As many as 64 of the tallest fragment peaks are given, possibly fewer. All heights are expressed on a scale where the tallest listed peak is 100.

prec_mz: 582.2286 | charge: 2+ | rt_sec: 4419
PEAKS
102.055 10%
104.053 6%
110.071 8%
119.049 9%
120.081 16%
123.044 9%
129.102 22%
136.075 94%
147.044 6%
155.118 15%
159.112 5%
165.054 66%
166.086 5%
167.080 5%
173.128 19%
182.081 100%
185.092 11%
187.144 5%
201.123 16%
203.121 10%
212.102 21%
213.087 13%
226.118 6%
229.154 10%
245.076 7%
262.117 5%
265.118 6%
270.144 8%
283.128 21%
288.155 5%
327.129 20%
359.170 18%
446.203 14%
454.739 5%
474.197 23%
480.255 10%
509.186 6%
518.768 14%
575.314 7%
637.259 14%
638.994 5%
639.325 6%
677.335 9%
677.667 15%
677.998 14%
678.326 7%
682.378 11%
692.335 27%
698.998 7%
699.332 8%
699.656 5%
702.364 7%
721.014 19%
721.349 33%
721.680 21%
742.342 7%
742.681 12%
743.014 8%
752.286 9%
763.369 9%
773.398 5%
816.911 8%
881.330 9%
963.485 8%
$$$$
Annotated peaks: 182.081 y1 +Y, 283.128 y2 +T, 213.087 b2 +DP, 327.129 b3 +N, 474.197 b4 +F, 637.259 b5 +Y, 752.286 b6 +D, 881.330 b7 +E, 265.118 y2-H2O, 509.186 y4-H2O, 185.092 a2, 446.203 a4, 359.170 internal PNF, 102.055 imm. E, 120.081 imm. F, 136.075 imm. Y
Ranked matches:
1) DPNFYDETY (99%)
Chemical formula: C53H66N10O20
Calculated monoisotopic mass: 1162.4455 Da
Share of listed intensity explained: 41%
Bonds covered: 7 of 8
Protein match: Heterogeneous nuclear ribonucleoprotein K (HNRNPK, P61978)
Location: 226-234
Protein's organism: Homo sapiens
Observed mass: 1162.443 Da
Order not shown by the fragments: D1-P2

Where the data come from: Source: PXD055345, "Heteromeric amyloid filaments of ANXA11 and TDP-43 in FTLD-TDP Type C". The sample is from Homo sapiens. Peptides were generated by digestion with chymotrypsin. Precursors were fragmented using HCD; instrument: Q Exactive Plus.